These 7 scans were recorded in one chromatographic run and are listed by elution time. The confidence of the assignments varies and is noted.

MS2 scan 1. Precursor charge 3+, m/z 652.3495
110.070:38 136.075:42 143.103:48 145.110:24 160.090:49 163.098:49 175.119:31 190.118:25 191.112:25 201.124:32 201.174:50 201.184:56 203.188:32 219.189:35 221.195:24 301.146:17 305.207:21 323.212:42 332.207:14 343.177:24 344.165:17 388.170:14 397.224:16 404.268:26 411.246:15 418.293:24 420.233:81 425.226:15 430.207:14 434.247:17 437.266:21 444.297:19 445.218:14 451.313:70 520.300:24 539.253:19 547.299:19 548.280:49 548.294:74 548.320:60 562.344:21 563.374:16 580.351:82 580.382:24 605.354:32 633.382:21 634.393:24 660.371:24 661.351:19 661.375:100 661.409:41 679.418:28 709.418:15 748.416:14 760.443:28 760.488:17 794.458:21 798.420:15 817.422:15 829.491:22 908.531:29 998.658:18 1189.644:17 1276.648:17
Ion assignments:
451.313: y1
580.351: y2
679.418: y3
794.458: y4
420.233: b1
548.294: b2
661.375: b3
760.443: b4
1276.648: b9
562.344: y2-H2O
661.409: y3-H2O
520.300: a2
633.382: a3
305.207: intact tag
Top candidate: [iTRAQ8plex]-DQIVSSLNDVEK[iTRAQ8plex]
Match confidence: 99%

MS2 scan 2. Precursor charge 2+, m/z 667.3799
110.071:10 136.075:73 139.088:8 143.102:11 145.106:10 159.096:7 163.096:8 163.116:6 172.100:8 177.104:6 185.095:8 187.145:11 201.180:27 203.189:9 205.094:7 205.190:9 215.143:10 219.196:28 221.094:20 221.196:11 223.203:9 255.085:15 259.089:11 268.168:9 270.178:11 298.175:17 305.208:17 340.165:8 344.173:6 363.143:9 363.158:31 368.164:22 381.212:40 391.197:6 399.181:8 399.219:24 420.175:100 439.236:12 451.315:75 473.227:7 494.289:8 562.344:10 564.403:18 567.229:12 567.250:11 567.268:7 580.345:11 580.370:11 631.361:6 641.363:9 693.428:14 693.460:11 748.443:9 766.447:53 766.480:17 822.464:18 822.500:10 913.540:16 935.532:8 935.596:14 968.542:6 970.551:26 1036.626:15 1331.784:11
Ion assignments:
451.315: y1
564.403: y2
822.500: y4
1036.626: y6
185.095: b2
298.175: b3
399.219: b4
641.363: b6
381.212: b4-H2O
494.289: b5-H2O
270.178: a3
473.227: internal TLEE
Top candidate: [Acetyl]-AAITLEEIK[iTRAQ8plex]
Match confidence: 99%

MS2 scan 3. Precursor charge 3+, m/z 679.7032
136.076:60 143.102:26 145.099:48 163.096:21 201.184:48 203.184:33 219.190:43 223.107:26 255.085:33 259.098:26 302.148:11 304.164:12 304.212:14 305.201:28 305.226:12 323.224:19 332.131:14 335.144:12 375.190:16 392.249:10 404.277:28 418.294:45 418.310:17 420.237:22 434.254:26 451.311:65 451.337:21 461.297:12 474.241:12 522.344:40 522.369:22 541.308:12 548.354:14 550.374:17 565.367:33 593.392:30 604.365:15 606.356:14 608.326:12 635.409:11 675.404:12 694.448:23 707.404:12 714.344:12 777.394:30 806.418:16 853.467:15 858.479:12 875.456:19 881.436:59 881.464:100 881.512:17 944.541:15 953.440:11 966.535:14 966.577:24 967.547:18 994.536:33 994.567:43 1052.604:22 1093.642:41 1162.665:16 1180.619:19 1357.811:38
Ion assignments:
451.311: y1
593.392: y3
694.448: y4
944.541: y6
418.294: b1
565.367: b2
881.464: b6
994.536: b7
853.467: a6
136.076: imm. Y
Top candidate: [iTRAQ8plex]-LFDSGGLVSYTAAK[iTRAQ8plex]
Match confidence: 99%

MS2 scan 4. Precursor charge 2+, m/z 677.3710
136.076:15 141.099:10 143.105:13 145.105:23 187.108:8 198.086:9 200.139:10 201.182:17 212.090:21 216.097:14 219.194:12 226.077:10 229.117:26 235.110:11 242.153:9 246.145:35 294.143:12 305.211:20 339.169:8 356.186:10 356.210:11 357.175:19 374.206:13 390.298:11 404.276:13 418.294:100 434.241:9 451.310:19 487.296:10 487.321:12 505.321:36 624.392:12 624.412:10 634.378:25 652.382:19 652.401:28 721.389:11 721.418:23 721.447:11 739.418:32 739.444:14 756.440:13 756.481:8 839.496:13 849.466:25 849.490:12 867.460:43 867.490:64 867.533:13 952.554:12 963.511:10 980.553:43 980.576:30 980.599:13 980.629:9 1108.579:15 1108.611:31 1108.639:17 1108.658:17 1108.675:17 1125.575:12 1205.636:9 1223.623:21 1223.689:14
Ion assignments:
246.145: y2
374.206: y3
487.296: y4
418.294: b1
505.321: b2
652.401: b3
739.418: b4
867.490: b5
980.576: b6
1108.639: b7
229.117: y2-NH3
357.175: y3-NH3
487.321: b2-H2O
634.378: b3-H2O
721.418: b4-H2O
849.466: b5-H2O
1205.636: b8-NH3
390.298: a1
624.412: a3
839.496: a5
198.086: internal SQ-H2O
216.097: internal SQ
235.110: internal SF
242.153: internal QL
Top candidate: [iTRAQ8plex]-ISFSQLQNI
Match confidence: 99%

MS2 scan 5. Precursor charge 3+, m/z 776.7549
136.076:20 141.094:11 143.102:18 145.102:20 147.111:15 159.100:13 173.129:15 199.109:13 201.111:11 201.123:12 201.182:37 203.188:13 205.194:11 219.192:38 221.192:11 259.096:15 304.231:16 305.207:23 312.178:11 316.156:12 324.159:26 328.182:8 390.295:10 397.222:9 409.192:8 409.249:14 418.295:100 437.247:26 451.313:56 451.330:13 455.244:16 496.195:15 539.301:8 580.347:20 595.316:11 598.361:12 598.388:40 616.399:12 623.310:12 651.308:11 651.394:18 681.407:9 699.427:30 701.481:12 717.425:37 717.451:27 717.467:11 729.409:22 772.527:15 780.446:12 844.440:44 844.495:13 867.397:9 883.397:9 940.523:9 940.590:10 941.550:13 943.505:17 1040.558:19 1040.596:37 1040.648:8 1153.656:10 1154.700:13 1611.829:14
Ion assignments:
451.313: y1
598.388: y2
729.409: y3
844.440: y4
943.505: y5
1611.829: y11
418.295: b1
616.399: b3
717.451: b4
1040.596: b7
1153.656: b8
699.427: b4-H2O
390.295: a1
Top candidate: [iTRAQ8plex]-LPTTPPEIMTVDMFK[iTRAQ8plex]
Match confidence: 99%

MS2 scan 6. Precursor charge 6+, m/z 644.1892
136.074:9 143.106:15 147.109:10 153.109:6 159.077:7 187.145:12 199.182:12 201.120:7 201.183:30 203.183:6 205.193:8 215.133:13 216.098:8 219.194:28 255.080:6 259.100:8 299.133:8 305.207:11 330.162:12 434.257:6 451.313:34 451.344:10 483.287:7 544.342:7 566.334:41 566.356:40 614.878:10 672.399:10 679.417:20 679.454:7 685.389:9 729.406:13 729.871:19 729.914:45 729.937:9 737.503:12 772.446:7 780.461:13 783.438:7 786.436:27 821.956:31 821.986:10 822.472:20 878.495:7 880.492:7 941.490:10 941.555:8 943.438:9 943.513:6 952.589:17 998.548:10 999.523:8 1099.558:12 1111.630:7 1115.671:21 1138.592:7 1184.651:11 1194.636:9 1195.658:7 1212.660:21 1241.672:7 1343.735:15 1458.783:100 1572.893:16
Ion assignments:
451.313: y1
566.334: y2
679.417: y3
780.461: y4
737.503: b1
952.589: b3
1115.671: b4
614.878: b5(2+)
1458.783: b7
786.436: b8(2+)
821.956: b9(2+)
878.495: b10(2+)
880.492: y13-NH3(2+)
201.120: internal TV
330.162: internal TLD
136.074: imm. Y
305.207: intact tag
Top candidate: [iTRAQ8plex]-K[iTRAQ8plex]SQYLDDIAILTGGTVIREEVGLTLDK[iTRAQ8plex]
Match confidence: 90%

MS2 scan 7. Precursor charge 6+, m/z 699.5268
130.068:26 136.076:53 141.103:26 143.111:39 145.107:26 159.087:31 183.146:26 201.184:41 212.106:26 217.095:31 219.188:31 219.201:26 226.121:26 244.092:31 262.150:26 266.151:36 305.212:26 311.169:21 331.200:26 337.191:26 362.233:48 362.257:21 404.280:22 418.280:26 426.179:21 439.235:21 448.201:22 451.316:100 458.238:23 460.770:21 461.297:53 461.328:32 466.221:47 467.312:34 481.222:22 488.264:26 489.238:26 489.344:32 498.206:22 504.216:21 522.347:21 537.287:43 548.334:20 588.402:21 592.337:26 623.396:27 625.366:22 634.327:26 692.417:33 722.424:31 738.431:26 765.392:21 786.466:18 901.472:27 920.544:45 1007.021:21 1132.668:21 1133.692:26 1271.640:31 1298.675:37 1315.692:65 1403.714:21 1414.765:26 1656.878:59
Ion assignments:
262.150: y2
920.544: y5
460.770: y5(2+)
623.396: y8(2+)
588.402: b3
1315.692: b10
1414.765: b11
1656.878: b13
136.076: imm. Y
305.212: intact tag
Top candidate: [iTRAQ8plex]-AIVVGDHTMSVLEIWGAEYQEQDAILVK[iTRAQ8plex]PESR
Match confidence: 60%

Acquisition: Origin (species): Arachis hypogaea. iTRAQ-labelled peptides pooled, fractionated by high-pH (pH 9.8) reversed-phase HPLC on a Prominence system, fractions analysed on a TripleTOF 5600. The sample: run type: fraction series; material: shell; extract: high-pH reversed-phase peptide fraction; itraq channels: mixed treatment conditions. The digesting enzyme was trypsin. The mass spectrometer used for acquisition was TripleTOF 5600.